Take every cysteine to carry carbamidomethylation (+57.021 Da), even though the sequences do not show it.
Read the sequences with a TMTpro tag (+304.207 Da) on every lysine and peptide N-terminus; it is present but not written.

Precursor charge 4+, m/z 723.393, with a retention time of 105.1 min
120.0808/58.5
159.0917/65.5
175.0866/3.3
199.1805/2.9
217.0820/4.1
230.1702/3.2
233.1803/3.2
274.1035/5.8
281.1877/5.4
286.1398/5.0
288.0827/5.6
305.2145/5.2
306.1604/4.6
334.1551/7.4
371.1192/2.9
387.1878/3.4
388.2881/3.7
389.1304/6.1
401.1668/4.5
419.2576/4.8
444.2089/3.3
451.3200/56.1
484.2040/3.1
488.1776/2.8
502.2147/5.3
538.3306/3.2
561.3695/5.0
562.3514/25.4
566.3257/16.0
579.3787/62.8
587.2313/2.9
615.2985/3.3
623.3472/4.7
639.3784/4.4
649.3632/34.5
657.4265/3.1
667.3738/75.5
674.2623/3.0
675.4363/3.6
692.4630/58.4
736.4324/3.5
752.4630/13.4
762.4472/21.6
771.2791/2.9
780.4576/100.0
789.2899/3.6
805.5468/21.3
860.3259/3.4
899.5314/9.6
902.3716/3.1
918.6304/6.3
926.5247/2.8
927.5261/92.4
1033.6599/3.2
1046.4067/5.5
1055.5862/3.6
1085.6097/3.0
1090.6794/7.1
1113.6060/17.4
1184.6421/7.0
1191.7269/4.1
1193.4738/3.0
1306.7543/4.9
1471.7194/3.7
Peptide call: GGFTIFWADDGLDTGDLLLQK - firm, 99%
Modified residues: only the fixed ones
Share of listed intensity explained: 91%
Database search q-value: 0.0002
Measured neutral mass: 2889.543 Da
Order not shown by the fragments: G1-G2, D9-G11
Interpreted peaks: y1 (451.32); y2 (579.38); y3 (692.46); y4 (805.55); y5 (918.63); y6 (1033.66); y7 (1090.68); y8 (1191.73); y9 (1306.75); b2 (419.26); b3 (566.33); b4 (667.37); b5 (780.46); b6 (927.53); b7 (1113.61); b8 (1184.64); b11 (1471.72); y2-H2O (561.37); y2-NH3 (562.35); y3-NH3 (675.44); b4-H2O (649.36); b5-H2O (762.45); a3 (538.33); a4 (639.38); a5 (752.46); a6 (899.53); a7 (1085.61); DT internal (217.08); DTG internal (274.10); DGL internal (286.14); DDG internal (288.08); FW-CO internal (306.16); FW internal (334.16); GLDT internal (387.19); DTGD internal (389.13); DDGL internal (401.17); WADD internal (488.18); immonium F (120.08); immonium W (159.09); tag ion (305.21)

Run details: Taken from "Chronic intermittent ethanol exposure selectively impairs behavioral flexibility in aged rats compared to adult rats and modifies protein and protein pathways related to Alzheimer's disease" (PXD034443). In terms of species, the sample is from Rattus norvegicus. Experimental condition: material: hippocampus; time: aged (70 weeks old at start); tmt mix: ethanol gavage and water gavage rats; fraction: 8. The protease used was trypsin. Source instrument: Q Exactive HF.